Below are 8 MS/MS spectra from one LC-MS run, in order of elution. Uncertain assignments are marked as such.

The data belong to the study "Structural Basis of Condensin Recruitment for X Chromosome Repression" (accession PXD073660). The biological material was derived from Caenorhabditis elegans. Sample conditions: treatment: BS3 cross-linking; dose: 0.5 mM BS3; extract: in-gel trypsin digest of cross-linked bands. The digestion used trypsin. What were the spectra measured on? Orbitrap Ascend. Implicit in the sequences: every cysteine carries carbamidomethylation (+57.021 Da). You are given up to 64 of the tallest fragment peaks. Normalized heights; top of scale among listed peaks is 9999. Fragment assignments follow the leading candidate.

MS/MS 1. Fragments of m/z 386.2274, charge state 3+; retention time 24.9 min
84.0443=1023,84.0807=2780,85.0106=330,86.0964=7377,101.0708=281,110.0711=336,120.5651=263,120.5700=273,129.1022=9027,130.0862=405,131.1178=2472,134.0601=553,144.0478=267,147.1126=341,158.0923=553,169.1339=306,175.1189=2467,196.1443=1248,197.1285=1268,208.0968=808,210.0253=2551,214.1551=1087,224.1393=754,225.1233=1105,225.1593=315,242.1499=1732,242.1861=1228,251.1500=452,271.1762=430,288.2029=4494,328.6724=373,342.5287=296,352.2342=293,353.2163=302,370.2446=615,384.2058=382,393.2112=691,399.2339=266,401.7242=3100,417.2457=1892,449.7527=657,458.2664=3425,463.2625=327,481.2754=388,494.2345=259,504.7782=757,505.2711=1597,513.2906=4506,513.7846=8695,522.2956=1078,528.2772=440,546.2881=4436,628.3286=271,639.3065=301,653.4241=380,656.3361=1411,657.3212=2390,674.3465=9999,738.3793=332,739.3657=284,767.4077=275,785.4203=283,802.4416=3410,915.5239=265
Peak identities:
84.04 → imm. E-H2O
84.08 → imm. K-NH3
86.10 → imm. L/I
101.07 → imm. Q
158.09 → y1-NH3
175.12 → y1
214.16 → a2
224.14 → b2-H2O
225.12 → b2-NH3
242.15 → b2
242.19 → internal LK
271.18 → y2-NH3
288.20 → y2
328.67 → y5-H2O^2
370.24 → internal QLK
393.21 → y6-NH3^2
399.23 → y3-H2O
401.72 → y6^2
417.25 → y3
449.75 → y7-NH3^2
458.27 → y7^2
513.29 → y8-H2O^2
513.78 → y8-NH3^2
522.30 → y8^2
528.28 → y4-H2O
546.29 → y4
656.34 → y5-H2O
657.32 → y5-NH3
674.35 → y5
785.42 → y6-NH3
802.44 → y6
915.52 → y7
Call: LQLKQEEIR
Match probability: 0.99

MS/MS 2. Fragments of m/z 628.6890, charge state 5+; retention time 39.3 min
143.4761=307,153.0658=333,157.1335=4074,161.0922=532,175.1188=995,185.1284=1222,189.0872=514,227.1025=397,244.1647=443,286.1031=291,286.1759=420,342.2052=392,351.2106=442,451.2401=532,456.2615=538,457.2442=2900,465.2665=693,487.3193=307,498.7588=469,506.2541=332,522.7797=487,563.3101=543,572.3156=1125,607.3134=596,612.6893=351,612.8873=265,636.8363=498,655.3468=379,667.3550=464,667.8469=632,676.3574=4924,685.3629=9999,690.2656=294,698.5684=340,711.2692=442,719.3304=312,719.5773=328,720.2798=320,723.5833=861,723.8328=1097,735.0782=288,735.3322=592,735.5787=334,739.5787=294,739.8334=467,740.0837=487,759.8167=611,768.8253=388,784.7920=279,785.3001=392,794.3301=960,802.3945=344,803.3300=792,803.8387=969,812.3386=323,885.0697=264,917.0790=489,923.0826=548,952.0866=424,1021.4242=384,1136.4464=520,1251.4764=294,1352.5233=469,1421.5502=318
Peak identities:
157.13 → a2
161.09 → internal TS-CO
175.12 → y1
185.13 → b2
189.09 → internal TS
227.10 → internal PE
244.16 → y3^2
286.18 → b3
342.21 → y5-H2O^2
351.21 → y5^2
456.26 → y7-H2O^2
457.24 → y11^3
465.27 → y7^2
487.32 → y3
506.25 → y12^3
522.78 → y8^2
563.31 → y9-H2O^2
572.32 → y9^2
636.84 → y10^2
676.36 → y11-H2O^2
685.36 → y11^2
759.82 → b14-H2O^2
768.83 → b14^2
802.39 → y13^2
803.33 → b15-H2O^2
803.84 → b15-H2O^2+i
812.34 → b15^2
923.08 → y23^3
952.09 → y24^3
Call: ALTSDDDRPYADTDSM[Oxidation]PEVDLDVDRRR
Match probability: 0.99

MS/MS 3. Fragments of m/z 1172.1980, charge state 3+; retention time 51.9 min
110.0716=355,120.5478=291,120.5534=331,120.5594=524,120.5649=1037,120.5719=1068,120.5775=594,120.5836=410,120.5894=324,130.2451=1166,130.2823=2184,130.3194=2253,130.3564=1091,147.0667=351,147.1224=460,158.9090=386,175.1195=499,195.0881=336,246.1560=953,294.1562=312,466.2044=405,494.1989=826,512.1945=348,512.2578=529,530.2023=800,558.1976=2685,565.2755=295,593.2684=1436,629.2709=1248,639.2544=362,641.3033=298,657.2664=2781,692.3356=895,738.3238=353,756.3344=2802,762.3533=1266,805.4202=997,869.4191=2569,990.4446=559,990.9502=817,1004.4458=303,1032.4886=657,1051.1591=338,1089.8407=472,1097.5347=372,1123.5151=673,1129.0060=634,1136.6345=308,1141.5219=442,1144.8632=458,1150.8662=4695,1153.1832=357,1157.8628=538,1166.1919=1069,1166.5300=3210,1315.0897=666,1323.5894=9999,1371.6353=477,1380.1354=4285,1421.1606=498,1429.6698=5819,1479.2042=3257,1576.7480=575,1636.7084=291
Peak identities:
110.07 → imm. H
175.12 → y1
195.09 → internal GH
246.16 → y2
294.16 → internal GHV
494.20 → b5-CH4SO
512.26 → y4
530.20 → a5
558.20 → b5
565.28 → b10^2
593.27 → b6-CH4SO
629.27 → a6
639.25 → b6-H2O
641.30 → y5
657.27 → b6
692.34 → b7-CH4SO
738.32 → b7-H2O
756.33 → b7
762.35 → y12^2
805.42 → b8-CH4SO
869.42 → b8
1004.45 → y8
1051.16 → y26^3
1129.01 → y18^2
1150.87 → p-CH4SO^3
1166.19 → p-H2O^3
1166.53 → p-NH3^3
1323.59 → y21^2
1380.14 → y22^2
1421.16 → y23-NH3^2
1429.67 → y23^2
1479.20 → y24^2
Call: M[Oxidation]TDGHVVLPYECISMIEPHREAYEEHEAR
Match probability: 0.90

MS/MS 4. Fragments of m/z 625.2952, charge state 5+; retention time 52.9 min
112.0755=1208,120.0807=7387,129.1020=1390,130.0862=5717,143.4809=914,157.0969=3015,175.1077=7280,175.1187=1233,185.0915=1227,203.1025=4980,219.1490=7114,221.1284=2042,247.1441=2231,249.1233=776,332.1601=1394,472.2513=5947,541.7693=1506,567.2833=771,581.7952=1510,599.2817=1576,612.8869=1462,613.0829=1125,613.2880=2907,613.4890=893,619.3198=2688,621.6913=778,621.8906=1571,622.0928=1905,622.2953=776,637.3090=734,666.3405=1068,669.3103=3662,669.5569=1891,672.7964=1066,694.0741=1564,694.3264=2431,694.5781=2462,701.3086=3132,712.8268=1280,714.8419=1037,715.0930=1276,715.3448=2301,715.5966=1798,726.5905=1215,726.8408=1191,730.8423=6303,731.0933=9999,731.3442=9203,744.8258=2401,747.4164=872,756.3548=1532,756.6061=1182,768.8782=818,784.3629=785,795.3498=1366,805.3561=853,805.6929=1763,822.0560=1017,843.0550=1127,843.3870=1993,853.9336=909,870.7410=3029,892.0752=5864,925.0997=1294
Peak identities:
120.08 → imm. F
175.11 → a2
175.12 → y1
185.09 → b2-H2O
203.10 → b2
332.16 → b3-H2O
472.25 → y4
541.77 → y9^2
567.28 → y10-CH4SO^2
599.28 → y10^2
619.32 → y5
621.69 → p-H2O^5
621.89 → p-NH3^5
622.09 → p-NH3^5+i
622.30 → p-NH3^5+2i
669.31 → y12-CH4SO^2
672.80 → y11^2
701.31 → y12^2
712.83 → y13-CH4SO^2
744.83 → y13^2
747.42 → y6
795.35 → y14^2
805.36 → y21^3
805.69 → y21^3+i
843.06 → y22^3
843.39 → y22^3+i
892.08 → y23^3
925.10 → y24^3
Call: TTFVFLDHLKDTDTSGM[Oxidation]DSTM[Oxidation]KFPAER
Match probability: 0.99

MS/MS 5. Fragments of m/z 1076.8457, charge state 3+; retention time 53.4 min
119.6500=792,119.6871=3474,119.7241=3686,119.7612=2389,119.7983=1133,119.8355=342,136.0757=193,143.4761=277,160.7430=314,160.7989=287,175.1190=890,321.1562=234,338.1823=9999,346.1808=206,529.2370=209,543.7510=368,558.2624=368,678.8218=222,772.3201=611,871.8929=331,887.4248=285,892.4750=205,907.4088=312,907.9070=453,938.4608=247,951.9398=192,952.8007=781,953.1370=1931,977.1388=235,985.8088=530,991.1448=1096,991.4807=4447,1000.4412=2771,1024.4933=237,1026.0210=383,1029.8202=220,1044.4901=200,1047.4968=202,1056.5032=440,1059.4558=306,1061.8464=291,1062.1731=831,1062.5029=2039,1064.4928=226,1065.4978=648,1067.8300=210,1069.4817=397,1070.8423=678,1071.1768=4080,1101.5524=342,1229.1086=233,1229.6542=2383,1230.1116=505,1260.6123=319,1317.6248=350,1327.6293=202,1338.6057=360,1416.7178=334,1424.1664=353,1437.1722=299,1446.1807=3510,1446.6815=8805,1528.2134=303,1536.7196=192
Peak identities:
136.08 → imm. Y
175.12 → y1
321.16 → y2-NH3
338.18 → y2
529.24 → b5
543.75 → b10^2
772.32 → b7
887.42 → y7
907.41 → b17^2
907.91 → b17^2+i
991.14 → y26^3
1000.44 → b19^2
1064.49 → b20^2
1070.84 → p-H2O^3
1071.18 → p-NH3^3
1101.55 → y9
1229.11 → y22^2
1229.65 → y10
1338.61 → b13-NH3
1437.17 → b27-H2O^2
1446.18 → b27^2
1446.68 → b27^2+i
Call: AADDRNETGRPATPTMEADKTLTSVFDYR
Match probability: 0.90

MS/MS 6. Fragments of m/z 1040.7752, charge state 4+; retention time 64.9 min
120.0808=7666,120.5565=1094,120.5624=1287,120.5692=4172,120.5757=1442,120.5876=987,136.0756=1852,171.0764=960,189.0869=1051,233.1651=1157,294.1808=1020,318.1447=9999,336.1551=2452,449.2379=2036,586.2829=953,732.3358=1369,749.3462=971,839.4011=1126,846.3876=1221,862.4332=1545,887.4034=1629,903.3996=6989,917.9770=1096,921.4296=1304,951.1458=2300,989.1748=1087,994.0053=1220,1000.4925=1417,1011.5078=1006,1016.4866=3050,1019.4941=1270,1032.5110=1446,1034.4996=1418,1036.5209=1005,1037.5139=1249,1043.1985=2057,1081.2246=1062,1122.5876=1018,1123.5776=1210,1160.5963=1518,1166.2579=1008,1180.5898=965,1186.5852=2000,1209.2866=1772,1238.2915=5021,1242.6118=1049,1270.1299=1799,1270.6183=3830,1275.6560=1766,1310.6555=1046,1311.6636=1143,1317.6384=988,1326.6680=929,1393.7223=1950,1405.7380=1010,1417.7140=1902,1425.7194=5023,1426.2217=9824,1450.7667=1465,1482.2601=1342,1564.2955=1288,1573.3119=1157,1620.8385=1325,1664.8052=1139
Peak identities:
120.08 → imm. F
136.08 → imm. Y
171.08 → b2-H2O
189.09 → b2
294.18 → y2
318.14 → b3-H2O
336.16 → b3
449.24 → b4
732.34 → y6
839.40 → y8-CH4SO
846.39 → y7
903.40 → y8
921.43 → b8
1016.49 → y9
1034.50 → b9
1036.52 → p-NH3^4
1122.59 → y11-CH4SO
1186.59 → y11
1270.13 → y23^2
1275.66 → y34^3
1310.66 → b11
1311.66 → b11+i
1317.64 → y12
1326.67 → y24^2
1393.72 → y26-CH4SO^2
1425.72 → y26^2
1426.22 → y26^2+i
1482.26 → y27^2
1564.30 → b28-NH3^2
1620.84 → b29-NH3^2
1664.81 → y15
Call: STFLSEQQLYLPTLGIENKPHVAFEMGLLGNSGM[Oxidation]FFK
Match probability: 0.90

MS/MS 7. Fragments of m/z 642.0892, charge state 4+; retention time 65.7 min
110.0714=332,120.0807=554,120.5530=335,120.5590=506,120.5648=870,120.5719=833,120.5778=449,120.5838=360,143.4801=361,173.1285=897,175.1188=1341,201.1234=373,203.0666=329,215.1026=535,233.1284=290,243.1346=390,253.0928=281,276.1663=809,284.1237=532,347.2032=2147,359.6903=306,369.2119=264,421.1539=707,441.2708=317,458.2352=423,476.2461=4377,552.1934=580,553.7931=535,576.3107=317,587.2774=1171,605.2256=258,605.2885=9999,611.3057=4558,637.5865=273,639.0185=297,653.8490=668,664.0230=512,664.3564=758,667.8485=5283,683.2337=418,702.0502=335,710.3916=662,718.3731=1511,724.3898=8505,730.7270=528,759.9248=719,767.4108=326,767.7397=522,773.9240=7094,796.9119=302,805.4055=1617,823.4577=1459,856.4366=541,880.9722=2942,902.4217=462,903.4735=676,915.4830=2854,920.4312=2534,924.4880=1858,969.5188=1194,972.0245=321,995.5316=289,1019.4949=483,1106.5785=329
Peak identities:
110.07 → imm. H
120.08 → imm. F
173.13 → internal SL-CO
175.12 → y1
201.12 → internal SL
203.07 → internal DS
215.10 → internal VD
243.13 → internal LE
253.09 → internal HD
276.17 → y2
347.20 → y3
359.69 → y6^2
441.27 → internal DILV
458.24 → y4-H2O
476.25 → y4
553.79 → b8^2
587.28 → y5-H2O
605.29 → y5
611.31 → b9^2
637.59 → p-H2O^4
664.36 → y12-NH3^2
667.85 → b10^2
718.37 → y6
724.39 → b11^2
773.92 → b12^2
805.41 → y7
823.46 → b13^2
856.44 → b6
880.97 → b14^2
902.42 → y8-H2O
915.48 → b15-H2O^2
920.43 → y8
924.49 → b15^2
969.52 → b7
972.02 → b16-H2O^2
1019.49 → y9
1106.58 → b8
Call: REFYFLIHDILVVDSLEEATR
Match probability: 0.99

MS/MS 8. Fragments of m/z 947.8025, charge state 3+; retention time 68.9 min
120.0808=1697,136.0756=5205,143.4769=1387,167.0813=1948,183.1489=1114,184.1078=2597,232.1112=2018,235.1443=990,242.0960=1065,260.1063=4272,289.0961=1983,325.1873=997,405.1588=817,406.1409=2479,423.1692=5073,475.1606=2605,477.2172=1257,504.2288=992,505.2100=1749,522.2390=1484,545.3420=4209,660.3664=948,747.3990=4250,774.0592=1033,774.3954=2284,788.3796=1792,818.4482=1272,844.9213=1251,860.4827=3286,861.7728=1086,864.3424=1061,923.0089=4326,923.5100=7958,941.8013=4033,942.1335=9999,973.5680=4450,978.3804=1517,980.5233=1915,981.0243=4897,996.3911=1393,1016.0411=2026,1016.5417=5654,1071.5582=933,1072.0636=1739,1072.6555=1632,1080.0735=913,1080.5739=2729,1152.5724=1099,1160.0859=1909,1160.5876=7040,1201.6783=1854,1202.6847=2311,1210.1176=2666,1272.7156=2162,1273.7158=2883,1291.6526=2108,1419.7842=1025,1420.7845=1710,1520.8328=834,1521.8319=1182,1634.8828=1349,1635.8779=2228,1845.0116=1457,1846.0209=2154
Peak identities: none
Call: not identified
Some peaks fit a peptide that may have been co-isolated: QMYVCQADPINTFAEVLISDLREK, 3+, precursor 947.47. Ions: b2 260.11, b3 423.17, b4 522.24, y4 545.34, y5 660.37, y6 747.40, y7 860.48, y8 973.57, b8 996.39, y10 1201.68, y11 1272.72, y12 1419.78, y13 1520.83, y14 1634.88, y16 1845.01